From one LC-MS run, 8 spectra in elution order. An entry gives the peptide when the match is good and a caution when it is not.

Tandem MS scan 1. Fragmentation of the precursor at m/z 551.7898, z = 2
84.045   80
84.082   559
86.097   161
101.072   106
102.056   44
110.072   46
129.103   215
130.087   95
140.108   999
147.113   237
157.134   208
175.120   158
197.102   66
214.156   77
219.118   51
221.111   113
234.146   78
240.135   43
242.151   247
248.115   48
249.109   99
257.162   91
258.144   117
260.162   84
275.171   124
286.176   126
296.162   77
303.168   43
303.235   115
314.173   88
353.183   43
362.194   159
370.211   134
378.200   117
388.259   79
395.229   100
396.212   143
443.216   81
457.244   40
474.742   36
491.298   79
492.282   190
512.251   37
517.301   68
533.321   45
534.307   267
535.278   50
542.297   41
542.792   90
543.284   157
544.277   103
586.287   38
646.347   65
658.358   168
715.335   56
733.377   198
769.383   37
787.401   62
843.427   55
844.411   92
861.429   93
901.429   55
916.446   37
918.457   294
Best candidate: K[Propionyl]GQSEEIQK
Match confidence: moderate, 80%
Competing matches: [Propionyl]-KGQSEEIQK (very low, 10%)
Same sequence; the site is what is uncertain.
Interpreted peaks (first sequence): immonium E-H2O (84.045); immonium K-NH3 (84.082); immonium L/I (86.097); immonium Q (101.072); immonium E (102.056); y1-H2O (129.103); y1-NH3 (130.087); y1 (147.113); a1 (157.134); a2 (214.156); b2 (242.151); y2-H2O (257.162); y2-NH3 (258.144); y2 (275.171); b3-NH3 (353.183); b3 (370.211); y3 (388.259); b4 (457.244); y4 (517.301); precursor-H2O^2 (542.792); precursor-NH3^2 (543.284); b5 (586.287); y5 (646.347); b6 (715.335); y6 (733.377); y7-H2O (843.427); y7-NH3 (844.411); y7 (861.429); y8-NH3 (901.429); y8 (918.457)

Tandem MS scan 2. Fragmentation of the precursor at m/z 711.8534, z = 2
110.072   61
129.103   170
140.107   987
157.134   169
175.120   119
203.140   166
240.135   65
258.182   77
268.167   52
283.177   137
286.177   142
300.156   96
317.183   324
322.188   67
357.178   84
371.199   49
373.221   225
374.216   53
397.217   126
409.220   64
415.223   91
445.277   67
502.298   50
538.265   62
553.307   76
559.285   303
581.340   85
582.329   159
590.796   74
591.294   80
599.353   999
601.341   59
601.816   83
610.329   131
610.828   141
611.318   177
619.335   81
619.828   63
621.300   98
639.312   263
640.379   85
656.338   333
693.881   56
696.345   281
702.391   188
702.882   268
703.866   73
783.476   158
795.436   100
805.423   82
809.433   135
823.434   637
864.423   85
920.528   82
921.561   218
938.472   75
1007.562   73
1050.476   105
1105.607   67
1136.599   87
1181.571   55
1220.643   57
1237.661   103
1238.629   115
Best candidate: K[Propionyl]GDQELHGEPTR
Match confidence: moderate, 65%
Competing matches: none
Interpreted peaks: immonium H (110.072); a1 (157.134); y1 (175.120); b3 (357.178); y3 (373.221); y5 (559.285); y6 (696.345); y7 (809.433); b7 (864.423); y8 (938.472)

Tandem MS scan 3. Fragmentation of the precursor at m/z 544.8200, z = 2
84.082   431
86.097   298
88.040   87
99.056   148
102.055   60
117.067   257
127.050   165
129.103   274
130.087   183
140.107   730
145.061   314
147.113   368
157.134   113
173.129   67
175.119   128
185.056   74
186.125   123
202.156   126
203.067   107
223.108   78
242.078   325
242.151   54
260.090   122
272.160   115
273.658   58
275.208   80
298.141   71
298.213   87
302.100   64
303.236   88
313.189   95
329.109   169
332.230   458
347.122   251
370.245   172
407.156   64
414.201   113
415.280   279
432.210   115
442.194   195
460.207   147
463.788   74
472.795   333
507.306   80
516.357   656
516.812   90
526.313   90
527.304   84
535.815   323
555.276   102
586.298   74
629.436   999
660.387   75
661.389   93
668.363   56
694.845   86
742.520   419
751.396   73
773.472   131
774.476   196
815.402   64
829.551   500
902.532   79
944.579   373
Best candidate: GSDSLIK[Propionyl]GKK
Match confidence: high, 90%
Competing matches: none
Formula: C47H85N13O16
Calculated mass: 1087.6237 Da
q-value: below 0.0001
Interpreted peaks: immonium K-NH3 (84.082); immonium L/I (86.097); immonium D (88.040); a2 (117.067); b2-H2O (127.050); y1-H2O (129.103); y1-NH3 (130.087); b2 (145.061); y1 (147.113); SD-H2O internal (185.056); GK internal (186.125); SD internal (203.067); b3-H2O (242.078); K[Propionyl]G internal (242.151); b3 (260.090); y2 (275.208); IK[Propionyl] internal (298.213); b4-H2O (329.109); y3 (332.230); b4 (347.122); K[Propionyl]GK internal (370.245); y7^2 (415.280); a5 (432.210); b5-H2O (442.194); b5 (460.207); y8-H2O^2 (463.788); y8^2 (472.795); y9-H2O^2 (507.306); y4 (516.357); precursor-H2O^2 (535.815); b6-H2O (555.276); y5 (629.436); y6 (742.520); y7 (829.551); y8 (944.579)

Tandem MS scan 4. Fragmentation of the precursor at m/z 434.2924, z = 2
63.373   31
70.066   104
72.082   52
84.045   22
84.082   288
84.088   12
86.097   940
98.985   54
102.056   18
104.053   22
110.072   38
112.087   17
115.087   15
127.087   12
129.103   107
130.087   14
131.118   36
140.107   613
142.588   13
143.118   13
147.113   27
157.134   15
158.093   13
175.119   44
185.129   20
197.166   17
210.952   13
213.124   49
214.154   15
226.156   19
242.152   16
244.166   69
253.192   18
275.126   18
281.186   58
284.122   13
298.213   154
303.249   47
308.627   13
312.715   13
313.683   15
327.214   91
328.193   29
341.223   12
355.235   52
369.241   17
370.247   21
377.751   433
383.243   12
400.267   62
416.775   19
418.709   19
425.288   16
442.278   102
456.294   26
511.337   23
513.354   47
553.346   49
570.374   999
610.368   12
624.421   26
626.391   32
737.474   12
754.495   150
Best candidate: LK[Propionyl]GIRPK
Match confidence: high, 90%
Competing matches: none
Formula: C40H74N12O9
Calculated mass: 866.5702 Da
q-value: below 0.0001
Interpreted peaks: immonium P (70.066); immonium K-NH3 (84.082); immonium L/I (86.097); immonium R-NH3 (112.087); y1-H2O (129.103); y1-NH3 (130.087); y1 (147.113); K[Propionyl]G-CO internal (214.154); y2-H2O (226.156); K[Propionyl]G internal (242.152); y2 (244.166); b2-NH3 (281.186); b2 (298.213); b5^2 (312.715); GIR internal (327.214); b3 (355.235); y6-NH3^2 (369.241); y6^2 (377.751); y3-NH3 (383.243); y3 (400.267); precursor-H2O^2 (425.288); K[Propionyl]GIR internal (511.337); y4 (513.354); y5-NH3 (553.346); y5 (570.374); b5 (624.421); y6-NH3 (737.474); y6 (754.495)

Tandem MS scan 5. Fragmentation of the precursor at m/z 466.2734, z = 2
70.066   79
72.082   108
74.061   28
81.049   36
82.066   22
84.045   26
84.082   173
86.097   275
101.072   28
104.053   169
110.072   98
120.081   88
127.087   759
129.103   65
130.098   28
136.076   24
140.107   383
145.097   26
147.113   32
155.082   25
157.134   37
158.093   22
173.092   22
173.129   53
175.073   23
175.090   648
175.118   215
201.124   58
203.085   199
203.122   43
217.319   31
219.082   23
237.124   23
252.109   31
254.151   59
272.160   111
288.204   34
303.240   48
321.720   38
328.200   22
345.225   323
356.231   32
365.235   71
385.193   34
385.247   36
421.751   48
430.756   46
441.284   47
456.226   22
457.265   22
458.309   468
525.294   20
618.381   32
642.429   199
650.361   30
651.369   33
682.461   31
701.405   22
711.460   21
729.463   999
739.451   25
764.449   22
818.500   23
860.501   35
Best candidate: AMSK[Propionyl]LGLR
Match confidence: high, 90%
Competing matches: none
Formula: C40H74N12O11S
Calculated mass: 930.5321 Da
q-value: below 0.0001
Interpreted peaks: immonium L/I (86.097); immonium M (104.053); y1-NH3 (158.093); a2 (175.090); y1 (175.118); b2 (203.085); MS internal (219.082); SK[Propionyl]-H2O internal (254.151); SK[Propionyl] internal (272.160); y2 (288.204); y5^2 (321.720); y3-NH3 (328.200); y3 (345.225); y6-H2O^2 (356.231); y6^2 (365.235); SK[Propionyl]L internal (385.247); y7-H2O^2 (421.751); y7^2 (430.756); y4-NH3 (441.284); b4-H2O (456.226); precursor-H2O^2 (457.265); y4 (458.309); y5 (642.429); y6 (729.463); y7 (860.501)

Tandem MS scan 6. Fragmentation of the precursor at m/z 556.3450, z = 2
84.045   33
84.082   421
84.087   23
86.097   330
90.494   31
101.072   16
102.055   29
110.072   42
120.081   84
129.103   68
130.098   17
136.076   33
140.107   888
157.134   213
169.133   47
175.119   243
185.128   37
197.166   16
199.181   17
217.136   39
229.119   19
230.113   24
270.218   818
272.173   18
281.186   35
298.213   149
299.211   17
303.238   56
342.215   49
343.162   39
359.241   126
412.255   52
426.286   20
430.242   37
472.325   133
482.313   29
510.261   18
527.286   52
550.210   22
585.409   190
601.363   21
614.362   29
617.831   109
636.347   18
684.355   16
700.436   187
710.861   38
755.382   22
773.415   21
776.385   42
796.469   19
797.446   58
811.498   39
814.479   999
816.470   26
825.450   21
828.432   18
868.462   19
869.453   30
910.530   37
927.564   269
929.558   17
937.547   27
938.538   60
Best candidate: K[Propionyl]LNDLIK[Propionyl]R
Match confidence: high, 85%
Competing matches: none
Formula: C50H90N14O14
Calculated mass: 1110.6761 Da
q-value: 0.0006
Interpreted peaks: immonium L/I (86.097); a1 (157.134); y1 (175.119); DL internal (229.119); a2 (270.218); b2-NH3 (281.186); b2 (298.213); y2-NH3 (342.215); LND internal (343.162); y2 (359.241); b3 (412.255); y3 (472.325); b4-NH3 (510.261); b4 (527.286); y4 (585.409); y5 (700.436); y6-H2O (796.469); y6-NH3 (797.446); y6 (814.479); y7-NH3 (910.530); y7 (927.564)

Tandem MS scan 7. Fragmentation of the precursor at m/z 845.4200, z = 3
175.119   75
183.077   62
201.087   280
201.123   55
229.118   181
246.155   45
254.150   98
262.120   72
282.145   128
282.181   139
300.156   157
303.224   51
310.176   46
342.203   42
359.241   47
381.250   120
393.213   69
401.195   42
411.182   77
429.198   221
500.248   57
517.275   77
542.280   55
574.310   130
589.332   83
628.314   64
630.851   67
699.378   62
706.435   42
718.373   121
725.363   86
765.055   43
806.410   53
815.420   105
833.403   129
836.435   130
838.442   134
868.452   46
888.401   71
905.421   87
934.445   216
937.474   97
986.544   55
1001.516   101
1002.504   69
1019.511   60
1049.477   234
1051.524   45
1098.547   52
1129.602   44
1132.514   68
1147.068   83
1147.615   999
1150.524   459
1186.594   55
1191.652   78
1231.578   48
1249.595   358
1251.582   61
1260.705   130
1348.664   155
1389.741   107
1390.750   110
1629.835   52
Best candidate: GVFNVQMEPK[Propionyl]VVTDTDETELAR
Match confidence: high, 90%
Competing matches: none
Formula: C109H176N28O39S
Calculated mass: 2533.2370 Da
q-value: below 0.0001
Interpreted peaks: y1 (175.119); y2 (246.155); y3 (359.241); PK[Propionyl]V internal (381.250); b5-NH3 (500.248); b5 (517.275); y5 (589.332); b6-NH3 (628.314); y6 (718.373); y14-H2O^2 (806.410); y14^2 (815.420); y7 (833.403); b8-NH3 (888.401); b8 (905.421); y8 (934.445); y9 (1049.477); y10-H2O (1132.514); y10 (1150.524); b10 (1186.594); y11-H2O (1231.578); y11 (1249.595); y12 (1348.664); y14 (1629.835)

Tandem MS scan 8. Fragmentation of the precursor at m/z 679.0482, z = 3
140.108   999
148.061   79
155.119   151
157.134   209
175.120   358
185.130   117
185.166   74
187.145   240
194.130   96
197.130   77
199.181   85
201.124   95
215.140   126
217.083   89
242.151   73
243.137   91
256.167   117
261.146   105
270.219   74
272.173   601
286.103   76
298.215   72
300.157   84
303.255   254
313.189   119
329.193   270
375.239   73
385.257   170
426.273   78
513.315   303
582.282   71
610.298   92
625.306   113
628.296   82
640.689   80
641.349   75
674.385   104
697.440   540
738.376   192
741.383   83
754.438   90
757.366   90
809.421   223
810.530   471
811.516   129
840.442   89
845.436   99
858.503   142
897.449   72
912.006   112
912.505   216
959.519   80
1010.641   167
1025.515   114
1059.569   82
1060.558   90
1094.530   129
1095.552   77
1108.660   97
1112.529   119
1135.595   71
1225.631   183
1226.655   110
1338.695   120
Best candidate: KYDAFLASESLIK[Propionyl]QIPR
Match confidence: high, 90%
Competing matches: none
Formula: C94H151N23O27
Calculated mass: 2034.1150 Da
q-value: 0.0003
Interpreted peaks: y1 (175.120); y2 (272.173); y3 (385.257); IK[Propionyl]Q internal (426.273); y4 (513.315); b5 (625.306); y5 (697.440); b6 (738.376); b7 (809.421); y6 (810.530); y8 (1010.641); b10-H2O (1094.530); b10 (1112.529); b12 (1338.695)

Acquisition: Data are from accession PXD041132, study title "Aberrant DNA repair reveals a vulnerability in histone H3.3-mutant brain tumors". The material is from Homo sapiens. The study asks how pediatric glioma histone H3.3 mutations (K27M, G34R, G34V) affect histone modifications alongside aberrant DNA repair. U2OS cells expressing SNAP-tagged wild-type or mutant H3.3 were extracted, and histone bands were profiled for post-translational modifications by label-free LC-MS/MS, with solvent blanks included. Conditions of this sample: strain: U2OS; material: cells (histone gel bands from total extract). Proteolytic enzyme: trypsin. Fragment spectra were generated by HCD and measured on Q Exactive HF.